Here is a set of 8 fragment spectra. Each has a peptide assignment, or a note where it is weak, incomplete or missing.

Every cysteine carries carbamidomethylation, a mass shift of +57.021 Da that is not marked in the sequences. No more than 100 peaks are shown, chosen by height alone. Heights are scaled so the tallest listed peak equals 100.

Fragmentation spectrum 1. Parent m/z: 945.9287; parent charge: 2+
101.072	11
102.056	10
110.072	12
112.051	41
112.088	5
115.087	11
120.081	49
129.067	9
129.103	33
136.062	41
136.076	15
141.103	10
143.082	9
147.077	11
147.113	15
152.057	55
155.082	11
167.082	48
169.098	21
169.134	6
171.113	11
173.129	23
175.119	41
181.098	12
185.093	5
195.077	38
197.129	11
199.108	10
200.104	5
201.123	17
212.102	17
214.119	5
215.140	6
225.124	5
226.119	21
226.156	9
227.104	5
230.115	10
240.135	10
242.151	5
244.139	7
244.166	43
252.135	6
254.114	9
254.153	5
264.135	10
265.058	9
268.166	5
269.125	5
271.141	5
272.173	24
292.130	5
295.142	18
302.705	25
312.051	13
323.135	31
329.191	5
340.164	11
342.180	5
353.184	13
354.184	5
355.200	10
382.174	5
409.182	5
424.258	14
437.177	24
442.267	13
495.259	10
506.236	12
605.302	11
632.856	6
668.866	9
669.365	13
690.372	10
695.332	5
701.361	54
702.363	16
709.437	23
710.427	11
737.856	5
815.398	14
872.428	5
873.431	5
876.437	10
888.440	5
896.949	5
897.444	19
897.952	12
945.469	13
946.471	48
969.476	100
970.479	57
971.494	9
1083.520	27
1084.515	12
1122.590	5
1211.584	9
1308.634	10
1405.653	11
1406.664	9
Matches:
1. LGFPS[+79.9663]PQNPGNPSSTGPR selected as M+1 99%
Measured neutral mass: 1889.843 Da (M+1 peak)
Peak assignments: y1 +R (175.119) | y2 +P (272.173) | y3 +G (329.191) | y7 (701.361) | y8 +N (815.398) | y9 +G (872.428) | y10 +P (969.476) | y11 +N (1083.520) | y12 +Q (1211.584) | y13 +P (1308.634) | b2 +LG (171.113) | y15-H3PO4(2+) (737.856) | int NPG (269.125) | int PQN (340.164) | immonium Q (101.072) | immonium R-NH3 (112.088) | immonium F (120.081) | y7 isotope (702.363) | y9 isotope (873.431) | y10 isotope (970.479) | y11 isotope (1084.515)

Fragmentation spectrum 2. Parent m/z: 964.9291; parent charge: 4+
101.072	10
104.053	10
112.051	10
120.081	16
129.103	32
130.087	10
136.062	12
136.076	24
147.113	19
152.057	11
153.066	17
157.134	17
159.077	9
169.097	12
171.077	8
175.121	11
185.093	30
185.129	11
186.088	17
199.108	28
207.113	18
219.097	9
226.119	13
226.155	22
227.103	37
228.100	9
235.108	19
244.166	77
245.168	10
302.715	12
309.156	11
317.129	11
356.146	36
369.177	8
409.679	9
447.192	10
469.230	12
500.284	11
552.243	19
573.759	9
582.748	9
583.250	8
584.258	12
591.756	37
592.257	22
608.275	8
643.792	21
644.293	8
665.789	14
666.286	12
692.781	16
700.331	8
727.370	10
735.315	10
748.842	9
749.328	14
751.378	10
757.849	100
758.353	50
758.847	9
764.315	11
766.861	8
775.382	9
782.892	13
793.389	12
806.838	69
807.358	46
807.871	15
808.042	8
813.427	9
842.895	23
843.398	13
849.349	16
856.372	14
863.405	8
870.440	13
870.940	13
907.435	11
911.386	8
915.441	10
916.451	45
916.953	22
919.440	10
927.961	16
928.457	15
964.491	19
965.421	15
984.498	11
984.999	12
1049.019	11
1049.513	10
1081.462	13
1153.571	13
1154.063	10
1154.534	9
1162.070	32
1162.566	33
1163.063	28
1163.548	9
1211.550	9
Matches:
1. YAPPNNEGGSTGSTTPEELDNTAAAASGRLS[+79.9663]EEAGQPK selected as M+2 50%
2. YAPPNNEGGSTGSTTPEELDNTAAAAS[+79.9663]GRLSEEAGQPK selected as M+2 20%
3. YAPPNN[+0.9840]EGGSTGSTTPEELDNTAAAAS[+79.9663]GRLSEEAGQPK selected as M+1 10%
4. YAPPN[+0.9840]NEGGSTGSTTPEELDNTAAAAS[+79.9663]GRLSEEAGQPK selected as M+1 10%
Measured neutral mass: 3855.687 Da (M+2 peak)
Peak assignments for the leading candidate: y1 +K (147.113) | y2 +P (244.166) | y5 +AGQ (500.284) | b2 +YA (235.108) | y1-H2O (129.103) | y1-NH3 (130.087) | y2-H2O (226.155) | y15-H3PO4(2+) (727.370) | y18-H3PO4(2+) (870.440) | y19-H3PO4(2+) (927.961) | y20-H3PO4(2+) (984.498) | y21-H3PO4(2+) (1049.019) | y23-H3PO4(2+) (1162.070) | a2 (207.113) | immonium Q (101.072) | immonium Y (136.076) | y2 isotope (245.168) | y18-H3PO4(2+) isotope (870.940) | y19-H3PO4(2+) isotope (928.457) | y20-H3PO4(2+) isotope (984.999) | y21-H3PO4(2+) isotope (1049.513) | y23-H3PO4(2+) isotope (1162.566) | y23-H3PO4(2+) 2nd isotope (1163.063)

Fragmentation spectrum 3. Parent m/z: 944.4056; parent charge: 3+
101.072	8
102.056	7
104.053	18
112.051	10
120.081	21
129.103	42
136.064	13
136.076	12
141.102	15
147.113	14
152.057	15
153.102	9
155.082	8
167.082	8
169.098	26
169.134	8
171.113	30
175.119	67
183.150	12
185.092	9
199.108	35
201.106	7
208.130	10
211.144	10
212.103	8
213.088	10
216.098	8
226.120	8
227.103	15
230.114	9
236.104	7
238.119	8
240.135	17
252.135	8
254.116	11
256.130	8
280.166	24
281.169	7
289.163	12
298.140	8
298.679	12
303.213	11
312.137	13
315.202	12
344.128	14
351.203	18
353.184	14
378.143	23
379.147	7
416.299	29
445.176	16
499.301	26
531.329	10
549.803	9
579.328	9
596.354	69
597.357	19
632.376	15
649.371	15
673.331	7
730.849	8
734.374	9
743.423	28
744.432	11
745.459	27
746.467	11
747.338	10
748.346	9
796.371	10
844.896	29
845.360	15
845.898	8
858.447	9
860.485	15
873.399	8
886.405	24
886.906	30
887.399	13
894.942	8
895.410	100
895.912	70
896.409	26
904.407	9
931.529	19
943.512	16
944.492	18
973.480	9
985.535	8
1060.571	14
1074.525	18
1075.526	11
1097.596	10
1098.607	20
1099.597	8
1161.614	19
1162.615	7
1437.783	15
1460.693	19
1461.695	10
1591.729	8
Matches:
1. FGNQGNSGQTSQT[+79.9663]PSSVTDDFPPLNR 40%
2. FGNQGNSGQTSQTPSS[+79.9663]VTDDFPPLNR 20%
3. FGNQGNSGQTSQTPS[+79.9663]SVTDDFPPLNR 15%
4. FGNQGNS[+79.9663]GQTSQTPSSVTDDFPPLNR 5%
5. other 20%
Measured neutral mass: 2830.195 Da
Peak assignments for the leading candidate: y1 +R (175.119) | y2 +N (289.163) | y4 +PL (499.301) | y5 +P (596.354) | y5(2+) (298.679) | y6 +F (743.423) | y7 +D (858.447) | y8 +D (973.480) | y9 +T (1074.525) | y5-NH3 (579.328) | immonium Q (101.072) | immonium F (120.081) | y5 isotope (597.357) | y6 isotope (744.432) | y9 isotope (1075.526)

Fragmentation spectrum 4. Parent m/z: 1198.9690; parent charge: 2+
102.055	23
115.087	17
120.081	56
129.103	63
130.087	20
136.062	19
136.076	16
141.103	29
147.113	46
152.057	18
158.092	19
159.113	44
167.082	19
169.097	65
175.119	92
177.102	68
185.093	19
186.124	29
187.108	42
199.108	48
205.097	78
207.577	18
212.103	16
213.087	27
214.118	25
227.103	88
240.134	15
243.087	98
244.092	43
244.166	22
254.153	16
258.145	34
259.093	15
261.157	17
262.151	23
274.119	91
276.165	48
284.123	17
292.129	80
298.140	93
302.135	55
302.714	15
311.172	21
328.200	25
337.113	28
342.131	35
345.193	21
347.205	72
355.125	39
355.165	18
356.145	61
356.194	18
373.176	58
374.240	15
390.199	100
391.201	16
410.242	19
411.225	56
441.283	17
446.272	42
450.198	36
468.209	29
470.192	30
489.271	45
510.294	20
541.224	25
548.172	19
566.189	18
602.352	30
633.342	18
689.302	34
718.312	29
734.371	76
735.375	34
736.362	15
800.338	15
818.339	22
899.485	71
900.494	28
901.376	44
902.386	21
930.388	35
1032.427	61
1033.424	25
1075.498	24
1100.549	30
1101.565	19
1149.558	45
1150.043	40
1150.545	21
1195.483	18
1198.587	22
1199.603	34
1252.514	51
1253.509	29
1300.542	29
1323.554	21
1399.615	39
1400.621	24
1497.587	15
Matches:
1. GFSVDPEENAGYMT[+79.9663]EY[+79.9663]VATR selected as M+1 75%
2. other 25%
Measured neutral mass: 2395.923 Da (M+1 peak)
Peak assignments: y1 +R (175.119) | y2 +T (276.165) | y3 +A (347.205) | y4 +V (446.272) | y5 +Y[+79.9663] (689.302) | y6 +E (818.339) | b2 +GF (205.097) | b3 +S (292.129) | y1-NH3 (158.092) | y6-H2O (800.338) | y7-H3PO4 (901.376) | y8-H3PO4 (1032.427) | y9-H3PO4 (1195.483) | y10-H3PO4 (1252.514) | y11-H3PO4 (1323.554) | b3-H2O (274.119) | a2 (177.102) | int SVD-H2O (284.123) | int SVD (302.135) | int DPE (342.131) | int PEE (356.145) | int PEENA (541.224) | immonium E (102.055) | immonium F (120.081) | immonium Y (136.076) | y7-H3PO4 isotope (902.386) | y8-H3PO4 isotope (1033.424) | y10-H3PO4 isotope (1253.509)

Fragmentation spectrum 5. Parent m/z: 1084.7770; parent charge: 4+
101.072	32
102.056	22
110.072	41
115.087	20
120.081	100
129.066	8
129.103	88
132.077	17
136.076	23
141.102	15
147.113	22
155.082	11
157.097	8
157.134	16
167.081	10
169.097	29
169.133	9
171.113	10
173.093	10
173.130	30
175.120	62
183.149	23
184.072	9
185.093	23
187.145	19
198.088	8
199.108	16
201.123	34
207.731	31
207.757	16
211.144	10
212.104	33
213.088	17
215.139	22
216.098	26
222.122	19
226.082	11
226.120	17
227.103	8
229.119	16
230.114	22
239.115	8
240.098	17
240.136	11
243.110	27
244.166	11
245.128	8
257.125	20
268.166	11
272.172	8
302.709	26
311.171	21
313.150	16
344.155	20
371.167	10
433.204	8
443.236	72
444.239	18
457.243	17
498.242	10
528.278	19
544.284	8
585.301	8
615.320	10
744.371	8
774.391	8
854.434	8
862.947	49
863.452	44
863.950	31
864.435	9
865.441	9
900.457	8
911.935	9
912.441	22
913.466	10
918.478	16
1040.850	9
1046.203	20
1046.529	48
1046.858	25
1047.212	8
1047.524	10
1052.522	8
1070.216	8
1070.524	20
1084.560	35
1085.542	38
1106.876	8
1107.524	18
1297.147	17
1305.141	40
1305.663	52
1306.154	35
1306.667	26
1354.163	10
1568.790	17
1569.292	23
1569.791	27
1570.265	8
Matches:
1. LTNQQTSQQAPNTSKPFQQQQQPPLY[+79.9663]HQPSRESLYR selected as M+2 50%
2. LTNQQTSQQAPNTSKPFQQQQQPPLYHQPSRESLY[+79.9663]R selected as M+2 15%
3. LTNQQTSQQAPNTSKPFQQQQQPPLYHQPSRES[+79.9663]LYR selected as M+2 5%
4. LTNQQTSQQAPNTSKPFQQQQQPPLYHQPS[+79.9663]RESLYR selected as M+2 5%
5. other 25%
Measured neutral mass: 4335.079 Da (M+2 peak)
Peak assignments for the leading candidate: y1 +R (175.120) | y14(2+) (911.935) | y21(2+) (1354.163) | y25(3+) (1046.529) | b2 +LT (215.139) | b4 +NQ (457.243) | b5 +Q (585.301) | b16(2+) (862.947) | b23(2+) (1305.141) | b3-H2O (311.171) | b16-NH3(2+) (854.434) | a2 (187.145) | int PNT (313.150) | int NQQ (371.167) | int PNTSK (528.278) | immonium Q (101.072) | immonium E (102.056) | immonium H (110.072) | immonium F (120.081) | immonium Y (136.076) | b16(2+) isotope (863.452) | b16(2+) 2nd isotope (863.950) | y14(2+) isotope (912.441) | y25(3+) isotope (1046.858)

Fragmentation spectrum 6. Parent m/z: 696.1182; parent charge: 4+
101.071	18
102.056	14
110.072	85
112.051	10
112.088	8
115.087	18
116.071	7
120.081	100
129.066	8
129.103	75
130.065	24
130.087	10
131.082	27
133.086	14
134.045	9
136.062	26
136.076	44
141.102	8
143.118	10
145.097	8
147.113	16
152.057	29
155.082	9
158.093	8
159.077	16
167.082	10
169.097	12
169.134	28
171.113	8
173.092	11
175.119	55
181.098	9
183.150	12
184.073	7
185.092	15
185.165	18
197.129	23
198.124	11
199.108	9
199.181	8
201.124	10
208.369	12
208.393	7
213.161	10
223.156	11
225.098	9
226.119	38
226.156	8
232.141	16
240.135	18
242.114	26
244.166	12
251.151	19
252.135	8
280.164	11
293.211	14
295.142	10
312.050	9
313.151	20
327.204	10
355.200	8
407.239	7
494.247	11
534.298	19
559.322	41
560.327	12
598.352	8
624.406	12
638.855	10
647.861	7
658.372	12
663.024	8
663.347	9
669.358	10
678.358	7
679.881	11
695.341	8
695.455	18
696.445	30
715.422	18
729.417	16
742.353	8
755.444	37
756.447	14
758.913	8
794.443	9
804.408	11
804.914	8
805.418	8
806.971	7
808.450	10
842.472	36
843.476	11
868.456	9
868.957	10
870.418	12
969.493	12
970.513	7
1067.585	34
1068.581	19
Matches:
1. SATLDAASKRPVIS[+79.9663]HVPQSPVPSSIR selected as M+1 35%
2. SAT[+79.9663]LDAASKRPVISHVPQSPVPSSIR selected as M+1 30%
3. SATLDAAS[+79.9663]KRPVISHVPQSPVPSSIR selected as M+1 15%
4. other 20%
Measured neutral mass: 2780.444 Da (M+1 peak)
Peak assignments for the leading candidate: y1 +R (175.119) | y5 (559.322) | y5(2+) (280.164) | y7 +PV (755.444) | y8 +S (842.472) | y10 +PQ (1067.585) | y10(2+) (534.298) | b2 +SA (159.077) | y1-NH3 (158.093) | b3-H2O (242.114) | b4-H2O (355.200) | b15-H3PO4(2+) (758.913) | b16-H3PO4(2+) (808.450) | a2 (131.082) | int PQS-H2O (295.142) | int PQS (313.151) | immonium Q (101.071) | immonium H (110.072) | immonium R-NH3 (112.088) | y5 isotope (560.327) | y7 isotope (756.447) | y8 isotope (843.476) | y10 isotope (1068.581)

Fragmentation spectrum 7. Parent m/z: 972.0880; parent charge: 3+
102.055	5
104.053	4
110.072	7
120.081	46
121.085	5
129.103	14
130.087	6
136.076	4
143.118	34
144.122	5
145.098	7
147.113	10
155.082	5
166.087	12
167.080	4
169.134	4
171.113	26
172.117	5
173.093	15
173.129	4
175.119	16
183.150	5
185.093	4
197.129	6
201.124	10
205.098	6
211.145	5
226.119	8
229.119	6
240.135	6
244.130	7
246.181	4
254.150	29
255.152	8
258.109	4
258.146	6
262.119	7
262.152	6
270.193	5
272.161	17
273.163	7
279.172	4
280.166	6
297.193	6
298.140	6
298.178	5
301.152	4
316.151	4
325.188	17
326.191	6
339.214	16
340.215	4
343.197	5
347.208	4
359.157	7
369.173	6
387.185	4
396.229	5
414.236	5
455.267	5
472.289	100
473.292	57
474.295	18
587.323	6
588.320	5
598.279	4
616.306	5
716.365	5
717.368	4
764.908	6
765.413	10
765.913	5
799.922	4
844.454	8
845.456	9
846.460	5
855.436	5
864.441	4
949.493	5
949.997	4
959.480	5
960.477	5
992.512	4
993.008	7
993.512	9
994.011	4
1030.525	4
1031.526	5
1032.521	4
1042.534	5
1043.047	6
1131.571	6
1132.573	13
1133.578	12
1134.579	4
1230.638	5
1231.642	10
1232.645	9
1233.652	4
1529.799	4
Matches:
1. RLS[+79.9663]PEPVADEEDEYDHGEVDASFVK selected as M+1 70%
2. other 30%
Measured neutral mass: 2913.242 Da (M+1 peak)
Peak assignments: y1 +K (147.113) | y2 +V (246.181) | y3(2+) +F (197.129) | y7 (765.413) | b2 +RL (270.193) | y1-H2O (129.103) | y1-NH3 (130.087) | b3-H3PO4 (339.214) | immonium E (102.055) | immonium H (110.072) | immonium F (120.081) | immonium Y (136.076) | immonium F isotope (121.085) | b3-H3PO4 isotope (340.215)

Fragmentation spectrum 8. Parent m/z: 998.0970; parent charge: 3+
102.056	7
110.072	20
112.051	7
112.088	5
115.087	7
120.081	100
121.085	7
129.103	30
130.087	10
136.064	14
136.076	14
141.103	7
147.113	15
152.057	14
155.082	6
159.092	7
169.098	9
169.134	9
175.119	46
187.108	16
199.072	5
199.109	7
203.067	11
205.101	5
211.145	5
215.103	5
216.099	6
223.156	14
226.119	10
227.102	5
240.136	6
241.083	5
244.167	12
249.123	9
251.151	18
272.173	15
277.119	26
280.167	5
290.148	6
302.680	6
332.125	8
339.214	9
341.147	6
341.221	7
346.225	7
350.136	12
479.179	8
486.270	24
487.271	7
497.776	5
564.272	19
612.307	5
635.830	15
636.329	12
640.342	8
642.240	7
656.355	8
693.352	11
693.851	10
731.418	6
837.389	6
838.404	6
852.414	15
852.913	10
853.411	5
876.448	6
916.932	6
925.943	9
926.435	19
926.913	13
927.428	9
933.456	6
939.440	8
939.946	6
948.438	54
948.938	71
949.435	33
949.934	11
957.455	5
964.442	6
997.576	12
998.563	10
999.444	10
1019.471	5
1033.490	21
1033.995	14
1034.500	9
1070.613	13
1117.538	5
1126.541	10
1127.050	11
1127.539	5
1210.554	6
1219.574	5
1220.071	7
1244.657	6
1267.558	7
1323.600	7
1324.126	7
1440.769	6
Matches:
1. DVS[+79.9663]GDGESVSQFPRPFNQPTSDGASSSR selected as M+1 80%
2. DVSGDGES[+79.9663]VSQFPRPFNQPTSDGASSSR selected as M+1 10%
Measured neutral mass: 2991.269 Da (M+1 peak)
Peak assignments for the leading candidate: y1 +R (175.119) | y6 (564.272) | y10 (964.442) | y16(2+) (852.414) | y17(2+) +F (925.943) | y19(2+) +SQ (1033.490) | y21(2+) +SV (1126.541) | y23(2+) +GE (1219.574) | b2 +DV (215.103) | y17-H2O(2+) (916.932) | y21-H2O(2+) (1117.538) | b4-H3PO4 (341.147) | b7-H3PO4 (642.240) | a2 (187.108) | int GAS (216.099) | immonium E (102.056) | immonium R-NH3 (112.088) | immonium F (120.081) | immonium F isotope (121.085) | y16(2+) isotope (852.913) | y16(2+) 2nd isotope (853.411) | y19(2+) isotope (1033.995) | y19(2+) 2nd isotope (1034.500) | y21(2+) isotope (1127.050) | y23(2+) isotope (1220.071)

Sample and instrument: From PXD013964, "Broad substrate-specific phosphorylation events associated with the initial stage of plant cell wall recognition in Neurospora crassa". Organism: Neurospora crassa. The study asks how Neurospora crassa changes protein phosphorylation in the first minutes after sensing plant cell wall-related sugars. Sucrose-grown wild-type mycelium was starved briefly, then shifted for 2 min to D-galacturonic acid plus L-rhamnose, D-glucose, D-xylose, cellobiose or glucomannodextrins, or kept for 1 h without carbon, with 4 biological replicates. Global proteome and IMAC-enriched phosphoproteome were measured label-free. Proteins were subjected to digestion with trypsin. Instrument used: Q Exactive.